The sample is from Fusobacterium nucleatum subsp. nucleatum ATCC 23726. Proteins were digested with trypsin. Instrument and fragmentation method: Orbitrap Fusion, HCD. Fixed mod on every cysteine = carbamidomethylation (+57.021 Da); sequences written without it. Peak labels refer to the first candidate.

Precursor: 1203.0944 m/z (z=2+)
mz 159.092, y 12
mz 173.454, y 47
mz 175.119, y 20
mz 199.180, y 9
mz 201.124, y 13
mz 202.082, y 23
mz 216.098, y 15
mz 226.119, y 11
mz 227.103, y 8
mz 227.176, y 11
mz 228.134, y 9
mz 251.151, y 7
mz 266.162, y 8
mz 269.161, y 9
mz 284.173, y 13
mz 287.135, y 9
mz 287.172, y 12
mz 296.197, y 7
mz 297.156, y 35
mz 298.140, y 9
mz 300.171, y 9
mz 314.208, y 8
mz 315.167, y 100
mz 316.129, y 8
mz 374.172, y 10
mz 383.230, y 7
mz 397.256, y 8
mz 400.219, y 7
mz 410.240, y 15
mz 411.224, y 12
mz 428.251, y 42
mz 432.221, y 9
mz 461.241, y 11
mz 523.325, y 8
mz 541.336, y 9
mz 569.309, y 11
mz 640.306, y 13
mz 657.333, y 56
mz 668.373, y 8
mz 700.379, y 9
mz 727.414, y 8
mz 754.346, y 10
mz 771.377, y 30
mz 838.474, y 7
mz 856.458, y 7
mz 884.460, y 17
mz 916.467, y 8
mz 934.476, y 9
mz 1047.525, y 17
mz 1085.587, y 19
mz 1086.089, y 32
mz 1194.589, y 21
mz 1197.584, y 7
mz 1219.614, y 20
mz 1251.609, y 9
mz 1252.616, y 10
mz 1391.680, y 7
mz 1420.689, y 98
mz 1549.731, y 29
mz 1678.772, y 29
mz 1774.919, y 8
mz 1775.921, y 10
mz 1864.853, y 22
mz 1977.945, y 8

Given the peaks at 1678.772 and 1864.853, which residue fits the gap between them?
The step is 186.081; tryptophan (W) has residue mass 186.079 and matches it.

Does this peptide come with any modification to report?
No, none to report.

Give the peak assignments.
175.119 is y1 +R | 432.221 is y3 +QE | 657.333 is y5 +PQ | 771.377 is y6 +N | 884.460 is y7 +L | 1047.525 is y8 +Y | 1194.589 is y9 +F | 1420.689 is y11 +PE | 1549.731 is y12 +E | 1678.772 is y13 +E | 1864.853 is y14 +W | 1977.945 is y15 +L | 202.082 is b2 +NS | 315.167 is b3 +I | 428.251 is b4 +L | 541.336 is b5 +L | 727.414 is b6 +W | 856.458 is b7 +E | 287.135 is y2-NH3 | 640.306 is y5-NH3 | 754.346 is y6-NH3 | 297.156 is b3-H2O | 298.140 is b3-NH3 | 410.240 is b4-H2O | 411.224 is b4-NH3 | 523.325 is b5-H2O | 287.172 is a3 | 199.180 is int IL-CO | 201.124 is int SI | 226.119 is int PQ | 227.103 is int EP | 227.176 is int IL | 228.134 is int LN | 296.197 is int SIL-H2O | 300.171 is int LW | 314.208 is int SIL | 316.129 is int WE | 374.172 is int PEF | 159.092 is W immonium

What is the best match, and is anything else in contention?
  NSILLWEEPEFYLNPQQER: 0.99

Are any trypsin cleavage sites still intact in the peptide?
It has none.

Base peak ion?
The peak at m/z 315.167 is assigned to b3, which represents the first 3 residues (NSI), charge 1+.

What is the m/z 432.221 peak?
m/z 432.221, ion y3, the last 3 residues (QER), charge 1+.

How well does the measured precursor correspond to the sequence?
Calc. m/z 1203.0922, error +1.8 ppm.